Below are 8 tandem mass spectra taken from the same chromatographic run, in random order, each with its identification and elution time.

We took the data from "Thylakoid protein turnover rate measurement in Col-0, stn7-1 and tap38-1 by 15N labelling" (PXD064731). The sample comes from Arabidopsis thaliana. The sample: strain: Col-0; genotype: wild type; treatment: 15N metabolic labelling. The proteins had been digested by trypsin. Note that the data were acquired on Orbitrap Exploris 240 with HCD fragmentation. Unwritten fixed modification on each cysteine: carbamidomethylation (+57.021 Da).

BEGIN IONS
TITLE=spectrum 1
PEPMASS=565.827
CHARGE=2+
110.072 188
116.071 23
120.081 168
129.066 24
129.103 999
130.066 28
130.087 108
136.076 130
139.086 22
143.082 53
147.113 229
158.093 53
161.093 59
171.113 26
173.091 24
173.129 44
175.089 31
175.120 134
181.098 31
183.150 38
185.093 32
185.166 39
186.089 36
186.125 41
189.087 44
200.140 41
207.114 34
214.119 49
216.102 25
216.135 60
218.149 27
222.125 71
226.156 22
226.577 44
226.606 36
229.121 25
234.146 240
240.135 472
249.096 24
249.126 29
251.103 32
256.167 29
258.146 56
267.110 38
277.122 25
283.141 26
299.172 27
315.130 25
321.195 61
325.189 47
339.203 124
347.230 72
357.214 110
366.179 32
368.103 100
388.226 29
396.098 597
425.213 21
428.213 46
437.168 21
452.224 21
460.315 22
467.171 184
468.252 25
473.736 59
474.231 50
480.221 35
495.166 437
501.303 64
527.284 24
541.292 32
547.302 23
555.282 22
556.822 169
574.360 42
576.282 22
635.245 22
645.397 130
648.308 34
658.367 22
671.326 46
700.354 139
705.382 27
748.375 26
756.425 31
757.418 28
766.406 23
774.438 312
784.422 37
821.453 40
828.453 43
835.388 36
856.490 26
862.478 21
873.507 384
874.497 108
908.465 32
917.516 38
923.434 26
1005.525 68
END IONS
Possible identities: {"EKVEANLLSK": 0.99}
Interpreted peaks: y1 (147.113), y2 (234.146), y3 (347.230), y4 (460.315), y5 (574.360), y6 (645.397), y7 (774.438), y8 (873.507), y9++ (501.303), b2 (258.146), b3 (357.214), b7 (784.422), y1-H2O (129.103), y1-NH3 (130.087), y2-H2O (216.135), y7-H2O (756.425), y7-NH3 (757.418), y8-NH3 (856.490), b2-H2O (240.135), b3-H2O (339.203), b4-H2O (468.252), b7-H2O (766.406), precursor-H2O++ (556.822), int(ANL) (299.172), int(EAN) (315.130), int(EANL) (428.213)
RT: 20.6 min

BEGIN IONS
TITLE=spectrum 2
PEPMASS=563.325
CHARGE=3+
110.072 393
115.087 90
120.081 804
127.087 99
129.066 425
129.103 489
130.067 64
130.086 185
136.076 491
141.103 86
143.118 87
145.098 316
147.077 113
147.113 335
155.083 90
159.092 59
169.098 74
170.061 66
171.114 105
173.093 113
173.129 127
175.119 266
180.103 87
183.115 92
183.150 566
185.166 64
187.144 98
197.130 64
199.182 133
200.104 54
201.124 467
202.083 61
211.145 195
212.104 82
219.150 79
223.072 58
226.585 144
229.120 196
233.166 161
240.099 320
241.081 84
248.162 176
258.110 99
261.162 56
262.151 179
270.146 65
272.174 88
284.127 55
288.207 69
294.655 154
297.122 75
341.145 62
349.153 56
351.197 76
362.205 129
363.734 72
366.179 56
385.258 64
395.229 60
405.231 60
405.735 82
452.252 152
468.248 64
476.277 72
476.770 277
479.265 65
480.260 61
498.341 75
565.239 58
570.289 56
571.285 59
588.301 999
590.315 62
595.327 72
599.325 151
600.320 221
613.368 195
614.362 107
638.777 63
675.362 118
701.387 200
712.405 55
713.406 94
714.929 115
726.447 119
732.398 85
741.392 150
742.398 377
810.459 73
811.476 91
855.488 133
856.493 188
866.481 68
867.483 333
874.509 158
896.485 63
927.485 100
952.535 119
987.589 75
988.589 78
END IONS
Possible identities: {"IFKPSLSTIIPENTK": 0.99}
Interpreted peaks: y1 (147.113), y2 (248.162), y3 (362.205), y5 (588.301), y5++ (294.655), y6 (701.387), y6++ (351.197), b2 (261.162), b8 (874.509), b9 (987.589), y1-H2O (129.103), y1-NH3 (130.086), y3-NH3++ (173.093), y5-H2O (570.289), b8-H2O (856.493), b13-NH3++ (712.405), a2 (233.166), int(PEN) (341.145), imm. F (120.081), b9 13C (988.589)
RT: 44.8 min

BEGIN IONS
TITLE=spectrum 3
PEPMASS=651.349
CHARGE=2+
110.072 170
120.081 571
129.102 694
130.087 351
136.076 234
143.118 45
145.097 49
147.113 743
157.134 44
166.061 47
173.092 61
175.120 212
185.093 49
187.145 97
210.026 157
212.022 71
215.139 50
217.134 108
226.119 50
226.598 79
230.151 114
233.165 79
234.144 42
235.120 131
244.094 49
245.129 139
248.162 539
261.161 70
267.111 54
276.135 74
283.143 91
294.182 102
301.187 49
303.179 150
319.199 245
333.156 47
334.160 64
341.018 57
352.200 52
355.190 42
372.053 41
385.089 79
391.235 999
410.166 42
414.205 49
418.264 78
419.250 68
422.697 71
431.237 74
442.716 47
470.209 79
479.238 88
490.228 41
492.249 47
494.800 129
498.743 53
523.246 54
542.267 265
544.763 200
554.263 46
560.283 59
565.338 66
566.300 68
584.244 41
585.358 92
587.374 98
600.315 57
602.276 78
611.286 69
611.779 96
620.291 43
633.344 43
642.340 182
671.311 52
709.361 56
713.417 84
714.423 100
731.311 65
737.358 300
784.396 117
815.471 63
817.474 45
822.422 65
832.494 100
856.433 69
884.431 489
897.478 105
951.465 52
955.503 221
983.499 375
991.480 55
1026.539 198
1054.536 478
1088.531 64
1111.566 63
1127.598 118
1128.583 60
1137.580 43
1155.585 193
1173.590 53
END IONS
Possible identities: {"[-17.0265]-QSDRPGIFVATK": 0.99}
Interpreted peaks: y1 (147.113), y2 (248.162), y3 (319.199), y4 (418.264), y5 (565.338), y8 (832.494), y9++ (494.800), b7 (737.358), b8 (884.431), b8++ (442.716), b9 (983.499), b9++ (492.249), b10 (1054.536), b11 (1155.585), y1-H2O (129.102), y1-NH3 (130.087), y2-H2O (230.151), y3-H2O (301.187), y8-NH3 (815.471), b11-H2O (1137.580), a7 (709.361), a8 (856.433), a9 (955.503), a10 (1026.539), precursor-H2O++ (642.340), imm. F (120.081)
RT: 32.3 min

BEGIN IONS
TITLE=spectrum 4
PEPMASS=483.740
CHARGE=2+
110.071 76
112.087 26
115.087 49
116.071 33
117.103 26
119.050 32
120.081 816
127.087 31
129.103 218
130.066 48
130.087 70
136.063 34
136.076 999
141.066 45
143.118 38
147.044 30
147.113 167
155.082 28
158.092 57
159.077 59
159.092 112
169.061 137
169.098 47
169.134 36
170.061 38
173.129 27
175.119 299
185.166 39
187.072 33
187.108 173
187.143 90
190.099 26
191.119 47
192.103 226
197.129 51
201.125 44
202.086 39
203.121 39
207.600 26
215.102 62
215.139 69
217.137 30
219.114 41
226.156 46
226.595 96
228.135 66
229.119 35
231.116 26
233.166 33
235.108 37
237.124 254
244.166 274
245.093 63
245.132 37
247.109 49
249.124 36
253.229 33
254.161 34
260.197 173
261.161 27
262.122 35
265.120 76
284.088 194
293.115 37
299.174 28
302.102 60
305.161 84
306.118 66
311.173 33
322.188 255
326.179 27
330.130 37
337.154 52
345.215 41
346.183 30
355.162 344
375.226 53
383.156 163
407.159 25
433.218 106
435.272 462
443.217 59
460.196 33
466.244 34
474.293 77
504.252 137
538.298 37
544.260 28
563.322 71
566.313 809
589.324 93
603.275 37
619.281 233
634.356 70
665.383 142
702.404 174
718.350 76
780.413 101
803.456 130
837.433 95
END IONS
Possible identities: {"EGDVMLFR": 0.99}
Interpreted peaks: y1 (175.119), y2 (322.188), y3 (435.272), y4 (566.313), y5 (665.383), y6 (780.413), y7 (837.433), b2 (187.072), b3 (302.102), y1-NH3 (158.092), y2-NH3 (305.161), b2-H2O (169.061), b3-H2O (284.088), b4-H2O (383.156), a2 (159.077), imm. R-NH3 (112.087), imm. F (120.081)
Likely also present: YTLDVDLK, 2+, precursor 483.76. Ions: y1 (147.113), y2 (260.197), b2 (265.120), y3 (375.226), y4 (474.293), y5 (589.324), y6 (702.404), y7 (803.456)
RT: 38.7 min

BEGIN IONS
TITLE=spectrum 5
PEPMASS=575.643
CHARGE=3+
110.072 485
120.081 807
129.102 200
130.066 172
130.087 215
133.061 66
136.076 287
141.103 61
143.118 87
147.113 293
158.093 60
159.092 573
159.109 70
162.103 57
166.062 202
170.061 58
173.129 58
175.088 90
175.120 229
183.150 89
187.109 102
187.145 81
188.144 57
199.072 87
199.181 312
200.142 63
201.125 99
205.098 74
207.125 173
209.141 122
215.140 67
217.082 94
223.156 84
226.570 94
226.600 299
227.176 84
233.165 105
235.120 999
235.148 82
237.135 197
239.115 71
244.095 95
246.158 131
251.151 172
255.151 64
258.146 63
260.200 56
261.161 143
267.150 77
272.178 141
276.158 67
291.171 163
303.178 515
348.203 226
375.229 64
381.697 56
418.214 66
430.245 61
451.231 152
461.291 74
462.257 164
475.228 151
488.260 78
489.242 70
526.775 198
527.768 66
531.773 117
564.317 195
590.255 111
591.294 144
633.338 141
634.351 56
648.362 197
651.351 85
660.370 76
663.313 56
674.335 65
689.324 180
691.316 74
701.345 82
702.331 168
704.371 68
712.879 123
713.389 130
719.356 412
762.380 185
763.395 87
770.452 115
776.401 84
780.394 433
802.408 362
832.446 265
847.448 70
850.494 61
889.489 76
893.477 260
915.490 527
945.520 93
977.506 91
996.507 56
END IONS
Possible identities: {"HVVDLSELIQESVEK": 0.99}
Interpreted peaks: y1 (147.113), y2 (276.158), y3 (375.229), y4 (462.257), y5 (591.294), y6 (719.356), y7 (832.446), y8 (945.520), b2 (237.135), b4 (451.231), b5 (564.317), b6 (651.351), b7 (780.394), b8 (893.477), y1-H2O (129.102), y1-NH3 (130.087), y2-H2O (258.146), y2-NH3++ (130.066), y6-H2O (701.345), y6-NH3 (702.331), b6-H2O (633.338), b7-H2O (762.380), b7-H2O++ (381.697), a2 (209.141), imm. H (110.072)
RT: 60.6 min

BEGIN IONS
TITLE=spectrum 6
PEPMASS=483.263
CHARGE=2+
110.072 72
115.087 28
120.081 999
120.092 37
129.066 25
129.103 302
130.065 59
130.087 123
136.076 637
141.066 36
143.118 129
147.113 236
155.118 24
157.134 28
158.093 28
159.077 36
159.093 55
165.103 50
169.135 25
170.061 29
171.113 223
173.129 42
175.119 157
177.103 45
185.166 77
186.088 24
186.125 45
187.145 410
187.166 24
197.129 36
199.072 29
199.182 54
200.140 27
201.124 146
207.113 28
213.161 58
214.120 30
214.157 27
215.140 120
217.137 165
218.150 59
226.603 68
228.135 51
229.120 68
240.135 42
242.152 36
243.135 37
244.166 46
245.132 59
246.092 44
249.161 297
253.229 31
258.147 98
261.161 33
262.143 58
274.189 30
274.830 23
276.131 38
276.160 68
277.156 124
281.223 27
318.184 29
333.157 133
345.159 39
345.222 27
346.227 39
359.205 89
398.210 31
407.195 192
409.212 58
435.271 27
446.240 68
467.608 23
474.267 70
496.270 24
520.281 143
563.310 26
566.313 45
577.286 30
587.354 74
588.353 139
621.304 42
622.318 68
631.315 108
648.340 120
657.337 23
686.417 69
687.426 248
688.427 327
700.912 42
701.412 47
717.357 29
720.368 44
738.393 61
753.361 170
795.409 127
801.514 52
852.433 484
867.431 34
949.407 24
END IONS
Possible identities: {"LGFQIMEK": 0.99}
Interpreted peaks: y1 (147.113), y2 (276.160), y3 (407.195), y4 (520.281), y5 (648.340), y6 (795.409), y6++ (398.210), y7 (852.433), b2 (171.113), b3 (318.184), b4 (446.240), y1-H2O (129.103), y1-NH3 (130.087), y2-H2O (258.147), y5-NH3 (631.315), a2 (143.118), int(GFQ) (333.157), imm. F (120.081)
RT: 39.1 min

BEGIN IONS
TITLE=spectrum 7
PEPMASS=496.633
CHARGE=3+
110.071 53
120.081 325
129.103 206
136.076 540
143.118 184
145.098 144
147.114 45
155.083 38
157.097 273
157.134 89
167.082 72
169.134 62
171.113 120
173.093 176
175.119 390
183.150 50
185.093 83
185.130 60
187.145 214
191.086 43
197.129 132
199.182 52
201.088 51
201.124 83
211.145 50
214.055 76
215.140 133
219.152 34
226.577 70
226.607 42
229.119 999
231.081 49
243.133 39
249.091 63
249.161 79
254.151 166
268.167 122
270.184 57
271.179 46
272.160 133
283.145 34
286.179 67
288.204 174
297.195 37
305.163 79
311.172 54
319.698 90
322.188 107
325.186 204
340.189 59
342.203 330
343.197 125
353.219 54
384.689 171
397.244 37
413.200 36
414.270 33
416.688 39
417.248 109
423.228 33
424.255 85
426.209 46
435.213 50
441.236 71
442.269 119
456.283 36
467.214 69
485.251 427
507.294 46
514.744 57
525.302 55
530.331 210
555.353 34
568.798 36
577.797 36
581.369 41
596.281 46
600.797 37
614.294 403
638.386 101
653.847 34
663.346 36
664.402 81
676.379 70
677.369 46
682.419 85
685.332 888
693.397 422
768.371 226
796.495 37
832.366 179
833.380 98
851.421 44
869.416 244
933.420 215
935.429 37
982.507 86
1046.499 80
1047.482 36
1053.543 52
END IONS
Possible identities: {"KLPLETIYLEIR": 0.99}
Interpreted peaks: y1 (175.119), y2 (288.204), y3 (417.248), y4 (530.331), y5 (693.397), b5 (581.369), b6 (682.419), y2-NH3 (271.179), b6-H2O (664.402), imm. Y (136.076)
RT: 56.8 min

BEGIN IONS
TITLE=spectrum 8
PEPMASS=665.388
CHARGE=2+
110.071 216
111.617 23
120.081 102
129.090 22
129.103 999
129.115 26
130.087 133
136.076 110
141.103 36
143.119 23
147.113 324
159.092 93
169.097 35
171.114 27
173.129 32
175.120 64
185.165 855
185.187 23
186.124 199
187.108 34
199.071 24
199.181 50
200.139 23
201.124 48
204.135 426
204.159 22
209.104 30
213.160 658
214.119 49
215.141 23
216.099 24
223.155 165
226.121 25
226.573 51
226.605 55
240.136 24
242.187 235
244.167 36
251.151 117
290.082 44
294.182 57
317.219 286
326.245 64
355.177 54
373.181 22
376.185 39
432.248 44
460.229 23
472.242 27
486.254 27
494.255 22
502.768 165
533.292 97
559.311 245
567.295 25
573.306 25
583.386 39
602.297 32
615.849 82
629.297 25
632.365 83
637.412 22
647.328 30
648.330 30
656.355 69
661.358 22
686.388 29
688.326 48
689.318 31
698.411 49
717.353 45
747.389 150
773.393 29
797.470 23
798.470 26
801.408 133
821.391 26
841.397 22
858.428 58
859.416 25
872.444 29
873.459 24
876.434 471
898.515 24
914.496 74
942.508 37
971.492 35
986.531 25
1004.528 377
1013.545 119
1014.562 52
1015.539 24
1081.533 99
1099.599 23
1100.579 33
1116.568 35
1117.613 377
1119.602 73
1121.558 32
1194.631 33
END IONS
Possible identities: {"VILKEDVTDLGK": 0.99}
Interpreted peaks: y1 (147.113), y2 (204.135), y3 (317.219), y4 (432.248), y5 (533.292), y6 (632.365), y7 (747.389), y8 (876.434), y9 (1004.528), y9++ (502.768), y10 (1117.613), y10++ (559.311), y11++ (615.849), b2 (213.160), b3 (326.245), b5 (583.386), b6 (698.411), b9 (1013.545), y1-H2O (129.103), y1-NH3 (130.087), y2-H2O (186.124), y2-NH3 (187.108), y8-H2O (858.428), y9-NH3++ (494.255), y10-H2O (1099.599), y10-NH3 (1100.579), a2 (185.165), int(LG-CO) (143.119), int(LG) (171.114), int(VT-CO) (173.129), int(VT) (201.124), int(LK) (242.187), int(KEDV) (472.242), int(LKED) (486.254)
RT: 30.6 min